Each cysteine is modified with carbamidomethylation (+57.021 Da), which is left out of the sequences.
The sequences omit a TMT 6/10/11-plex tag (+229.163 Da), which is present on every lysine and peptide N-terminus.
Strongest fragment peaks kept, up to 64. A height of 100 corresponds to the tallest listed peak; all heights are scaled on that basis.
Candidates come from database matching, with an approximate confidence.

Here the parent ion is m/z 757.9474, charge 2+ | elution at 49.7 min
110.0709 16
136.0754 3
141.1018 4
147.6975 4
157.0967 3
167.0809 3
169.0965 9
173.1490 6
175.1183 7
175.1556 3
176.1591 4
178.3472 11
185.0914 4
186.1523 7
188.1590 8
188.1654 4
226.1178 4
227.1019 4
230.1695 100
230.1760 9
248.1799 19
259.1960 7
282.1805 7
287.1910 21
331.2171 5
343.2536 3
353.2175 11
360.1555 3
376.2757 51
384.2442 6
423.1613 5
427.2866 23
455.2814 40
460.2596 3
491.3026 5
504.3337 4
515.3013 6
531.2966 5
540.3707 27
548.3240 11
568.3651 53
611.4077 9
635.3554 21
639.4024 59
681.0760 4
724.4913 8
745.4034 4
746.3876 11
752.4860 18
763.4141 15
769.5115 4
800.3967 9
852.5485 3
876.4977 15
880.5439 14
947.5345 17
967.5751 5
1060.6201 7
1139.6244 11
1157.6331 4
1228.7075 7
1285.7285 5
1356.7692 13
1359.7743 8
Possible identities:
1) GPALAIQSGDK (confident, 99%)
Mods: only the fixed ones | Elemental formula: C61[13C]8H117N15[15N]2O20 | Calculated mass: 1513.8870 Da | Precursor error: -4.4 ppm | Bond coverage: 10 of 10 | Precursor neutral mass: 1513.880 Da | Stretches of unproven order: none
Peak annotations: 230.1695 -> whole tag | 639.4024 -> b5 | 568.3651 -> b4 | 376.2757 -> y1 | 455.2814 -> b3 | 540.3707 -> a4 | 427.2866 -> a3 | 287.1910 -> b1 | 635.3554 -> y4 | 752.4860 -> b6 | 947.5345 -> y7 | 876.4977 -> y6 | 763.4141 -> y5 | 880.5439 -> b7 | 548.3240 -> y3 | 353.2175 -> internal PALA | 746.3876 -> y5-17 | 1139.6244 -> b10 | 169.0965 -> internal PA | 611.4077 -> a5 | 724.4913 -> a6 | 282.1805 -> internal PAL | 259.1960 -> a1 | 1228.7075 -> y10 | 1060.6201 -> y8 | 384.2442 -> b2 | 967.5751 -> b8 | 491.3026 -> y2 | 531.2966 -> y3-17 | 745.4034 -> y5-18 | 141.1018 -> internal PA-28 | 852.5485 -> a7

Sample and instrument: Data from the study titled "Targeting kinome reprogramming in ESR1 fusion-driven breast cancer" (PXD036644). The study's record names Homo sapiens and Mus musculus. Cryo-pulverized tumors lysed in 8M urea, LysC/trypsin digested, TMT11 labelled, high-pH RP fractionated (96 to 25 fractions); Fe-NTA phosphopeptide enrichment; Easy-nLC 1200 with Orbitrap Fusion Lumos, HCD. Recorded for this sample: material: patient-derived xenograft tumor; clinical group: ER-positive breast cancer; fraction: 05. Digestion of the proteins employed trypsin. The spectra were recorded with HCD fragmentation.